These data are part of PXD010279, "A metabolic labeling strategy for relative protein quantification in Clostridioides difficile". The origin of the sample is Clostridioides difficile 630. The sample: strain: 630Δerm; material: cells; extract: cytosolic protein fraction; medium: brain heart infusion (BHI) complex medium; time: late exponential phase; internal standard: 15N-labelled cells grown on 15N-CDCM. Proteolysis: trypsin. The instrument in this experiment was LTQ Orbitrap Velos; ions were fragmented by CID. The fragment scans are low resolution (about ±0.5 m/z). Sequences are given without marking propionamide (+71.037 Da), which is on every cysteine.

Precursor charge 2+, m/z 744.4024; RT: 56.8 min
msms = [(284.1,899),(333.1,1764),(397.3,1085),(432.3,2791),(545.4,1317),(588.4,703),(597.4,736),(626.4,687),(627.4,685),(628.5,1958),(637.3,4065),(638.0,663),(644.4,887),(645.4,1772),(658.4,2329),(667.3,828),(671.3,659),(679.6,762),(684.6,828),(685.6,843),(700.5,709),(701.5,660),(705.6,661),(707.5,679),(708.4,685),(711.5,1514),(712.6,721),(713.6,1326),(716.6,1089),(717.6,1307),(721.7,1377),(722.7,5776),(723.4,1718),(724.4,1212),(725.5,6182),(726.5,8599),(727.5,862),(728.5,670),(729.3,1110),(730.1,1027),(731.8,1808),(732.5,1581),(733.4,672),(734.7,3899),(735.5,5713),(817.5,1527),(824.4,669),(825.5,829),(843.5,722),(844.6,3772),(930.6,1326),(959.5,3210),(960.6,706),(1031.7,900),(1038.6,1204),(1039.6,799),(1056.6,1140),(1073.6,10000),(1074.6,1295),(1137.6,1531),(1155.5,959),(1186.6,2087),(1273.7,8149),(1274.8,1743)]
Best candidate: TLSINDGELIVGEK
Posterior probability: 99%
Lower-ranked matches: -
Calculated monoisotopic mass: 1486.7879 Da; Precursor mass error: +1.6 ppm; Cleavages seen: 9 of 13; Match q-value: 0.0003; Observed mass: 1486.790 Da
Fragment assignments:
284.1,b3-H2O+
333.1,y3+
397.3,b4-H2O+
432.3,y4+
545.4,y5+
626.4,b6-H2O+
628.5,y12-H2O++
637.3,y12++
644.4,b6+
658.4,y6+
735.5,prec-H2O++
844.6,y8+
959.5,y9+
960.6,y9+ isotope
1038.6,b10-H2O+
1056.6,b10+
1073.6,y10+
1074.6,y10+ isotope
1137.6,b11-H2O+
1155.5,b11+
1186.6,y11+
1273.7,y12+
1274.8,y12+ isotope